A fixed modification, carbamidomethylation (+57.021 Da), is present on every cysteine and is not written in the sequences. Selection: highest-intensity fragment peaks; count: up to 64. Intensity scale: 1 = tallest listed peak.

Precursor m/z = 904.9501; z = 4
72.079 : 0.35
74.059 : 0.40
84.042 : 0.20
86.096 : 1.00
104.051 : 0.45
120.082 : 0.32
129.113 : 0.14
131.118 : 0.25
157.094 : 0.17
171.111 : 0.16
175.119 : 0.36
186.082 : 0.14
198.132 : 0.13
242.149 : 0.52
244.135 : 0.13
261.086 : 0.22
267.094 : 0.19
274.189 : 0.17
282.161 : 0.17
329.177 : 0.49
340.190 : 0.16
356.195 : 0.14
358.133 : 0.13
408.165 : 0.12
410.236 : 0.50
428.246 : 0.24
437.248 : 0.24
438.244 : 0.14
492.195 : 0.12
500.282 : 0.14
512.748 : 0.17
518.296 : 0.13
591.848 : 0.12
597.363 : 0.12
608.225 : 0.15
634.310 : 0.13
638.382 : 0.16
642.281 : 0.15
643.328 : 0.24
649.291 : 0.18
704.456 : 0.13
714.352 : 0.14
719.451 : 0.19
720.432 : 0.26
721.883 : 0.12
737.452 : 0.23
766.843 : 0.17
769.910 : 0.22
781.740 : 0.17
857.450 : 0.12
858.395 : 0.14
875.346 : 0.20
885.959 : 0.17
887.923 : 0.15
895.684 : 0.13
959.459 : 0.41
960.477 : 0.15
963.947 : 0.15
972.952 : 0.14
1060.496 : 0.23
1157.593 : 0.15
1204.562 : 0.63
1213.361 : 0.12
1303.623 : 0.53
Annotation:
- y1, 175.119
- y2, 274.189
- y3, 437.248
- y5, 714.352
- y7, 858.395
- y8, 959.459
- y9, 1060.496
- y11, 1204.562
- y12, 1303.623
- y18^2, 972.952
- b2, 242.149
- b3, 329.177
- b4, 428.246
- b6, 638.382
- b7, 737.452
- y18-H2O^2, 963.947
- b4-H2O, 410.236
- b7-H2O, 719.451
- b7-NH3, 720.432
- internal-IG, 171.111
- internal-DQN, 358.133
- Imm-V, 72.079
- Imm-T, 74.059
- Imm-L/I, 86.096
- Imm-M, 104.051
- Imm-F, 120.082
- Imm-R, 129.113
Assignment: IQSVPLVIGQFMEMVDQNNGIVGSTTGSNYYVR
P(correct): 0.90
Mods: none
Elemental formula: C158H250N42O51S2
Calculated monoisotopic mass: 3615.7702 Da
Share of listed intensity explained: 60%
Cleavages seen: 15 of 32
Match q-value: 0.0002
Precursor neutral mass: 3615.771 Da

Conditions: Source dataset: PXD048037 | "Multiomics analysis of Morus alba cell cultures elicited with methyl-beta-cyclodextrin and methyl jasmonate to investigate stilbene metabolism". Sample organism: Morus alba. Recorded for this sample: material: suspension culture cells; extract: total protein, phenol extraction, tryptic digest; treatment: control (unelicited); time: 24 h. Digestion enzyme: trypsin. The instrument in this experiment was 6550 iFunnel Q-TOF LC/MS; ions were fragmented by CID.